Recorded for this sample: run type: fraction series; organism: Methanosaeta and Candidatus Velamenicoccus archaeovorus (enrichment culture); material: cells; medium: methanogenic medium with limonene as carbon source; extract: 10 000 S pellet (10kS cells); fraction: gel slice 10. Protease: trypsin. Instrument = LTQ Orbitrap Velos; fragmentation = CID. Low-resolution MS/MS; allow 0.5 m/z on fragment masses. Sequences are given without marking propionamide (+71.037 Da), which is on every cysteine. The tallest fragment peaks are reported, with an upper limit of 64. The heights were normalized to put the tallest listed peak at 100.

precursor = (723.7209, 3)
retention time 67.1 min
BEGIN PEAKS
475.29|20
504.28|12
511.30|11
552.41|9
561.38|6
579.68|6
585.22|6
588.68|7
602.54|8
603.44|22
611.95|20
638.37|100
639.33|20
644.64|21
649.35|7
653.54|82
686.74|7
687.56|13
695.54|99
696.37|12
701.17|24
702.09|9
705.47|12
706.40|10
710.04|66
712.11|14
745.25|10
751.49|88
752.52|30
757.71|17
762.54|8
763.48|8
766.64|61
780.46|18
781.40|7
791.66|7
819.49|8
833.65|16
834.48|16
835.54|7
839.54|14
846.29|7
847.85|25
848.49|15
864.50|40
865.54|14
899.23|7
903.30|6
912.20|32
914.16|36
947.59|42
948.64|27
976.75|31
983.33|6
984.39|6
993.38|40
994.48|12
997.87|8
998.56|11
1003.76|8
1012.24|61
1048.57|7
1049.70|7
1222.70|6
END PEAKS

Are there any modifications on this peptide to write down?
None to report.

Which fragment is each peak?
475.29 y4; 638.37 y5 +Y; 751.49 y6 +I; 864.50 y7 +L; 993.38 y8 +E; 561.38 y9^2 +Q; 1222.70 y10 +T; 611.95 y10^2; 834.48 b7; 947.59 b8 +I; 1048.57 b9 +T; 653.54 b11^2 +QE; 710.04 b12^2 +L; 766.64 b13^2 +I; 847.85 b14^2 +Y; 912.20 b15^2 +Q; 976.75 b16^2 +E; 1012.24 b17^2 +A; 552.41 y9-H2O^2; 639.33 y5+i; 752.52 y6+i; 835.54 b7+i; 865.54 y7+i; 948.64 b8+i; 994.48 y8+i

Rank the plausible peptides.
{"KSYLNDLITQELIYQEAK": 0.99}

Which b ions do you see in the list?
b7, b8, b9, b11, b12, b13, b14, b15, b16 and b17.

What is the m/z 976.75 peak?
The m/z 976.75 peak is b16^2, meaning the first 16 residues (KSYLNDLITQELIYQE), charge 2+.